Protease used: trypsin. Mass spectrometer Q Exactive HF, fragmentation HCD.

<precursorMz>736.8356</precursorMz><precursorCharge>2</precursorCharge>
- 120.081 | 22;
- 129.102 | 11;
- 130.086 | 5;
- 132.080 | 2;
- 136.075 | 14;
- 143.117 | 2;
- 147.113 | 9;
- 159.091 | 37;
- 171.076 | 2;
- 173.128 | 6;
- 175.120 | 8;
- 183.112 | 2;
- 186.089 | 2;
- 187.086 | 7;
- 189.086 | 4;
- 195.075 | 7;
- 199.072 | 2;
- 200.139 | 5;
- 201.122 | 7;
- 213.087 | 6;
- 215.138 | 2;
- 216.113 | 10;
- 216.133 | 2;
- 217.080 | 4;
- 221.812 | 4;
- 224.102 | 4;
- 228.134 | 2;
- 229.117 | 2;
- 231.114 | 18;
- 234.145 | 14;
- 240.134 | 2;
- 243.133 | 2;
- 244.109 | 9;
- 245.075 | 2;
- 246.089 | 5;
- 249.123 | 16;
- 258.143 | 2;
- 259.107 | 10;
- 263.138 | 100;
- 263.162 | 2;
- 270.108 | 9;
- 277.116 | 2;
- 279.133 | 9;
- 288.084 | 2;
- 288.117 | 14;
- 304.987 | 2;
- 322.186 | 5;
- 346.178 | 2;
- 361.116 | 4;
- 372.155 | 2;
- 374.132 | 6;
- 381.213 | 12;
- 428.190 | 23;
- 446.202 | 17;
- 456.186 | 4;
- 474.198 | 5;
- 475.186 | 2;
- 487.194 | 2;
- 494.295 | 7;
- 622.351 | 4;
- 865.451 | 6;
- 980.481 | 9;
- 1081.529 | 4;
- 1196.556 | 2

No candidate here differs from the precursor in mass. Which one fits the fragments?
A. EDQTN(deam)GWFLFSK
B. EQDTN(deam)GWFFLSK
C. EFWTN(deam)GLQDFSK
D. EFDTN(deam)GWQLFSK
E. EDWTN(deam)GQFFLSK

Answer: D
Matched b and y ions per candidate: 5 for A, 3 for B, 5 for C, 10 for D and 4 for E.

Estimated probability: 0.99
Assignments: 147.113 -> y1; 234.145 -> y2; 381.213 -> y3; 494.295 -> y4; 622.351 -> y5; 865.451 -> y7; 980.481 -> y8; 1081.529 -> y9; 1196.556 -> y10; 277.116 -> b2; 129.102 -> y1-H2O; 130.086 -> y1-NH3; 216.133 -> y2-H2O; 259.107 -> b2-H2O; 374.132 -> b3-H2O; 475.186 -> b4-H2O; 249.123 -> a2; 487.194 -> internal-N(deam)GWQ; 120.081 -> Imm-F; 159.091 -> Imm-W